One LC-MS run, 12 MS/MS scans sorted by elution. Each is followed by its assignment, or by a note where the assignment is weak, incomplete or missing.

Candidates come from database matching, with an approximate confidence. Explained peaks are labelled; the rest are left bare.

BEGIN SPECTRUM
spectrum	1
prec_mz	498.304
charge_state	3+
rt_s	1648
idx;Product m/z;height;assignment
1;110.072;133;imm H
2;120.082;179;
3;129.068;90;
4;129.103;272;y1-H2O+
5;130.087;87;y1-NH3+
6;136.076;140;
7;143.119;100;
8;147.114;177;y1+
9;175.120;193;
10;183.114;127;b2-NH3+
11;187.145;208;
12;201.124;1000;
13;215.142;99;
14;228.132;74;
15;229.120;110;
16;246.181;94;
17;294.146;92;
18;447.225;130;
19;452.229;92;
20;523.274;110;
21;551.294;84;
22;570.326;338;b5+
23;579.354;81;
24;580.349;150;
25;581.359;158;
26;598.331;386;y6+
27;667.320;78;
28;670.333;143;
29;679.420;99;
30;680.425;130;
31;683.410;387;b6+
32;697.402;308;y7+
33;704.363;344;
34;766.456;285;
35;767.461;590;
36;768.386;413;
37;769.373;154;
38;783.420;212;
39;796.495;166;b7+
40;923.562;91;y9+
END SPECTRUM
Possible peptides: {"K[Methyl]GLEQLLVGGSHLK": "long shot, 35%"}

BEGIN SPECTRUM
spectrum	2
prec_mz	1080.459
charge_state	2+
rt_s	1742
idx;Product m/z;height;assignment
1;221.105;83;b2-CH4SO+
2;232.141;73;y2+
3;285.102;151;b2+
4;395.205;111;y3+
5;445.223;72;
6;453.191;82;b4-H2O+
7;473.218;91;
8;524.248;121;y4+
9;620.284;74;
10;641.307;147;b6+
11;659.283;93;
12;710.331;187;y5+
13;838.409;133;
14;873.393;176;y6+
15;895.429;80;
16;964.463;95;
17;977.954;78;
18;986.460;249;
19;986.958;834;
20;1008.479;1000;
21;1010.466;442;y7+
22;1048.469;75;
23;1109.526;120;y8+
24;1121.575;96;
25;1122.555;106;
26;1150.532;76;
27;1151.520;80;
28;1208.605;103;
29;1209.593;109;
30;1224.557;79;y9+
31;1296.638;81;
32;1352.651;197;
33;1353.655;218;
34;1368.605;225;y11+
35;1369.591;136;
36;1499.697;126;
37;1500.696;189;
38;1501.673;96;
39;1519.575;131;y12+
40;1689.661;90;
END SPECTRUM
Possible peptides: {"M[Oxidation]HSVGIC[Trioxidation]GSDVHYWEYGR": "very likely, 90%"}

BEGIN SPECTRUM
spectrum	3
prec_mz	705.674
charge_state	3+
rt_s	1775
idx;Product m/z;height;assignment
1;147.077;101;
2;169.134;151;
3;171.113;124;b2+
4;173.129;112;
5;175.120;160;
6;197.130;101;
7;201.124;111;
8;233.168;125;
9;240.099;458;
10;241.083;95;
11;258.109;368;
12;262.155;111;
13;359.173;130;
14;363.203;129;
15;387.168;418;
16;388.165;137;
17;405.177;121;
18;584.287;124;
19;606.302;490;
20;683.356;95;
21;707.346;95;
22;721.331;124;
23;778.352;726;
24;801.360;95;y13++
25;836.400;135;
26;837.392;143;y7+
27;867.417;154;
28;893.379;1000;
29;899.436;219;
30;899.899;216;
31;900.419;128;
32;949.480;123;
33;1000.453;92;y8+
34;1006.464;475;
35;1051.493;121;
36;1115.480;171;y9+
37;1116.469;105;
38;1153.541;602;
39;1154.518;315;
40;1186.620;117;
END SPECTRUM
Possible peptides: {"LGFPVYSHVDYSNE[Methyl]AM[Oxidation]QK": "long shot, 30%", "LGFPVYSHVDYSNEAM[Oxidation]QK[Methyl]": "long shot, 10%"}

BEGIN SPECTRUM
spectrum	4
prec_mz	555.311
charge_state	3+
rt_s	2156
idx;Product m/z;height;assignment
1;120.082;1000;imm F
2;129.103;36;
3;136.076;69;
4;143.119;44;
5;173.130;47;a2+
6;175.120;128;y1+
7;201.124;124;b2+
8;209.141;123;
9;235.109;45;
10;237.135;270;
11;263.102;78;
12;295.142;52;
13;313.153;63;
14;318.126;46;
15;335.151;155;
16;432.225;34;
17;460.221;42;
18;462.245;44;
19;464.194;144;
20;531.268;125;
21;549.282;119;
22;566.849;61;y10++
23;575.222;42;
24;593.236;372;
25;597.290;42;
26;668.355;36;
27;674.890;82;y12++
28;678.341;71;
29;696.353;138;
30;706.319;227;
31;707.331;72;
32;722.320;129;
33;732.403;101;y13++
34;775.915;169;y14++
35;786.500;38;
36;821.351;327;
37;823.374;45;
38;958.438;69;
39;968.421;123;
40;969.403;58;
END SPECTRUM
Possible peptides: {"ISDSEGFK[Methyl]ANLSLLR": "long shot, 35%"}

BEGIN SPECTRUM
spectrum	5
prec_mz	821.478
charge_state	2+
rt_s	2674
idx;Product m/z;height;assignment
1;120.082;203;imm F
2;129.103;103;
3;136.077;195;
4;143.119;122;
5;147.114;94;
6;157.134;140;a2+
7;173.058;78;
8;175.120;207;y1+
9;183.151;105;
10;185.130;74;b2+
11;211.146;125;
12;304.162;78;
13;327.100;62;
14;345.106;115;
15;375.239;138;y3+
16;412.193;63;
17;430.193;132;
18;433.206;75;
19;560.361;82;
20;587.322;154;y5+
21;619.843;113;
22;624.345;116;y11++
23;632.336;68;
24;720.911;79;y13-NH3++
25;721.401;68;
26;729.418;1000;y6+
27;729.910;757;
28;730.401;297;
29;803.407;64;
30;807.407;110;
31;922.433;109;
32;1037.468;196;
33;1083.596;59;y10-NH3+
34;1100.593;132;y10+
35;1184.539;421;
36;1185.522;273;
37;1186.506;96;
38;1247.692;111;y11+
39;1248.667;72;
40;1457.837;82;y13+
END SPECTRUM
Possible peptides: {"AIPLFGNSLK[Methyl]PDSLR": "toss-up, 50%"}

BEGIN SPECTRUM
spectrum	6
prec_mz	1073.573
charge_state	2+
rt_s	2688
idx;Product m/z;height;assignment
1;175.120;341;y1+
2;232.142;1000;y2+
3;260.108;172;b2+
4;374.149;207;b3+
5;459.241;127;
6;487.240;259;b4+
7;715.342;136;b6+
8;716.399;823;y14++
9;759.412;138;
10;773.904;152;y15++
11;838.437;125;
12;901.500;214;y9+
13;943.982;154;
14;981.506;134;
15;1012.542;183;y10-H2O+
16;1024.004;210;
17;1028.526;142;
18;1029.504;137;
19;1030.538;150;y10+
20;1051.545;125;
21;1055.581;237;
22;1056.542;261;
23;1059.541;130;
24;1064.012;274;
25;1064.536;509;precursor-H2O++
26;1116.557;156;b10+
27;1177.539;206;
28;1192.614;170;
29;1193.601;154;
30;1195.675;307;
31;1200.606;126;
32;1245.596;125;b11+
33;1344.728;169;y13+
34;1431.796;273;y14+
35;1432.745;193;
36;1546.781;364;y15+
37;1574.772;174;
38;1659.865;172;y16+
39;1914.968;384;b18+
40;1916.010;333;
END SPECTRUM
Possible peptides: {"VC[Carbamidomethyl]NLIDSGTK[Dimethyl]EGASILLDGR": "very likely, 85%"}

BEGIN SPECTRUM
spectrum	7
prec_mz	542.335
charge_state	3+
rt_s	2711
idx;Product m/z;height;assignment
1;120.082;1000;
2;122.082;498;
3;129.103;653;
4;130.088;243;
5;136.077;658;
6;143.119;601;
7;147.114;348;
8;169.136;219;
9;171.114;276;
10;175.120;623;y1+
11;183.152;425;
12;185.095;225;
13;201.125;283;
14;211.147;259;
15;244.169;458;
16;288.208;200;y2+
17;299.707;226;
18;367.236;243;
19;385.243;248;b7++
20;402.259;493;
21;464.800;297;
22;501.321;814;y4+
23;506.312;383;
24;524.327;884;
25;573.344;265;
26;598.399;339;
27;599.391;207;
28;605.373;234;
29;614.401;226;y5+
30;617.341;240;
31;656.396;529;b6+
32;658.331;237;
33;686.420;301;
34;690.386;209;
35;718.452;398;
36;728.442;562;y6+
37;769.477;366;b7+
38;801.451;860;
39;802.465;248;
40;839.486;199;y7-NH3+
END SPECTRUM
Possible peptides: {"LTK[Methyl]IEGLQNLVNLR": "toss-up, 60%", "LTKIE[Methyl]GLQNLVNLR": "long shot, 20%"}

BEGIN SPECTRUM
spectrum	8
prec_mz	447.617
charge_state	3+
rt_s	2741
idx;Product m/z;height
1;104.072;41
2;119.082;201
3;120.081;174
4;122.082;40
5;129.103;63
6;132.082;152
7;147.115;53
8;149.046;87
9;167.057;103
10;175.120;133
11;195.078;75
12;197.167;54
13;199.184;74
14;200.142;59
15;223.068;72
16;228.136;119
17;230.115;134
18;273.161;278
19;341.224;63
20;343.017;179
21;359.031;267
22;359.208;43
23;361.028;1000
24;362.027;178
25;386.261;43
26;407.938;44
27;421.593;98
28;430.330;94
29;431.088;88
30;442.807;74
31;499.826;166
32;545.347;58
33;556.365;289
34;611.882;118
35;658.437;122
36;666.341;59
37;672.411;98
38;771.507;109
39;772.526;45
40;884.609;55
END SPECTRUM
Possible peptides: unidentified

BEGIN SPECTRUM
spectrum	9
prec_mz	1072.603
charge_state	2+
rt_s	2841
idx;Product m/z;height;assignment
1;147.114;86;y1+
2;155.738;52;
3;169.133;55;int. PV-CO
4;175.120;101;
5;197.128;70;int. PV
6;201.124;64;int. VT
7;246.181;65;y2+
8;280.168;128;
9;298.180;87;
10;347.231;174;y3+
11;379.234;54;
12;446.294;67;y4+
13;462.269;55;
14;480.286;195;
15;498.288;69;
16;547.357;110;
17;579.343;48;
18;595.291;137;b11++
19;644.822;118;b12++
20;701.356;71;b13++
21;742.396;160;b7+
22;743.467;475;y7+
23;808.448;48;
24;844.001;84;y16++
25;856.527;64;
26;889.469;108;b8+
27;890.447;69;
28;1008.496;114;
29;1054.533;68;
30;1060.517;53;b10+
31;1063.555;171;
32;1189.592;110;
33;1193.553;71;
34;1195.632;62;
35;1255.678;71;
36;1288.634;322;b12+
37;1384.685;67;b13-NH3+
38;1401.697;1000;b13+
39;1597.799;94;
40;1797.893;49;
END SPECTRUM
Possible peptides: {"AAWEAGK[Dimethyl]FGNEVIPVTVTVK": "very likely, 85%"}

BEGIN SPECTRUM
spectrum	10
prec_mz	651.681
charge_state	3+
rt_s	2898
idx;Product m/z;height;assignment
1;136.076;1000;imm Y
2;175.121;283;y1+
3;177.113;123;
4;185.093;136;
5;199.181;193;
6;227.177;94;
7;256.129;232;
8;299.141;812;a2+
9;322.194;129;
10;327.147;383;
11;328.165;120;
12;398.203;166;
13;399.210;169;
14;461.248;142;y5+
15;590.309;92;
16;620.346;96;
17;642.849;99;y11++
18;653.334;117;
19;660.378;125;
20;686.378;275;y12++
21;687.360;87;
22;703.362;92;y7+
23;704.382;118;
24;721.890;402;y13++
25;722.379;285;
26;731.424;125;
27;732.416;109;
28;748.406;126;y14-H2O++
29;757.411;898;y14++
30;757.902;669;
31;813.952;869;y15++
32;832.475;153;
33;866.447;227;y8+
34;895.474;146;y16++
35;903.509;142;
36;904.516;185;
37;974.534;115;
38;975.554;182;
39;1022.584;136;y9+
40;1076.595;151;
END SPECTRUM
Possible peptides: {"YYIAASYVK[Dimethyl]YLESAGAR": "very likely, 90%"}

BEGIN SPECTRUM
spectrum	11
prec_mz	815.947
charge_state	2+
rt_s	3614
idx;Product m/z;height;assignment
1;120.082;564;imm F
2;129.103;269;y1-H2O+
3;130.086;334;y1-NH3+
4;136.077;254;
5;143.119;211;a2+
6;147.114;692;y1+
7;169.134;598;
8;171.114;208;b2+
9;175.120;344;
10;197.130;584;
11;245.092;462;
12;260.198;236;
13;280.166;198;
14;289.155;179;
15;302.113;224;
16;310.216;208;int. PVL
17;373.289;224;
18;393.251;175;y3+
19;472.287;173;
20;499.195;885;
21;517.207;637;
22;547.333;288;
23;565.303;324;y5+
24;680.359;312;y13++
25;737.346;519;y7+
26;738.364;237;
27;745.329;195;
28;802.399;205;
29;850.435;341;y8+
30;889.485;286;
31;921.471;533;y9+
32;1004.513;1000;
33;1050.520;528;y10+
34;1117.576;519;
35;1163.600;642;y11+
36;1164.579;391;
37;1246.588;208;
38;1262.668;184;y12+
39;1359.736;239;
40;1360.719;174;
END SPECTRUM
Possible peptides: {"LGTPVLQ[Deamidated]ALGDGDFVK": "near certain, 99%"}

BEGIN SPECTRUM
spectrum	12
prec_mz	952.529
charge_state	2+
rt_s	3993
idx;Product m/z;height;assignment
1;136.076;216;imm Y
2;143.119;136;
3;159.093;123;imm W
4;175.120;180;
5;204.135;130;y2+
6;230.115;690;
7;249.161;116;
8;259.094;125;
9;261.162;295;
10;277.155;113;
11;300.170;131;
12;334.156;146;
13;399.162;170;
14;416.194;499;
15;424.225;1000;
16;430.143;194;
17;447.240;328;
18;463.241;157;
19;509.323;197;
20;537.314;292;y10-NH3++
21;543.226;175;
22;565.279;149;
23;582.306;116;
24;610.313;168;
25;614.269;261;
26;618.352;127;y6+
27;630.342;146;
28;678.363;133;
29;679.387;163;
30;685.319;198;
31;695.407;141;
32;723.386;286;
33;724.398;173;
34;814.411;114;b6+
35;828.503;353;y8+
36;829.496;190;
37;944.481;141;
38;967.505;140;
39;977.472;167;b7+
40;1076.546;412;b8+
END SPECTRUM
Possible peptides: {"DIQK[Methyl]WEYVPLGPFLGK": "long shot, 25%", "DIQKWE[Methyl]YVPLGPFLGK": "long shot, 10%", "D[Methyl]IQKWEYVPLGPFLGK": "long shot, 5%"}

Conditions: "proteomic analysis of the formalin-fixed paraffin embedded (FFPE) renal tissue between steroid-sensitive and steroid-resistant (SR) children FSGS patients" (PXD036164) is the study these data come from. Sample: Homo sapiens. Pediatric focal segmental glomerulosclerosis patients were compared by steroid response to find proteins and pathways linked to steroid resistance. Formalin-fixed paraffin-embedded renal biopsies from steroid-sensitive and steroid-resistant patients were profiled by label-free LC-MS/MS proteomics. Sample conditions: material: kidney biopsy, formalin-fixed paraffin-embedded; clinical group: focal segmental glomerulosclerosis (children). Proteolysis: trypsin. The fragmentation method was HCD, and the measurements were made on Q Exactive HF.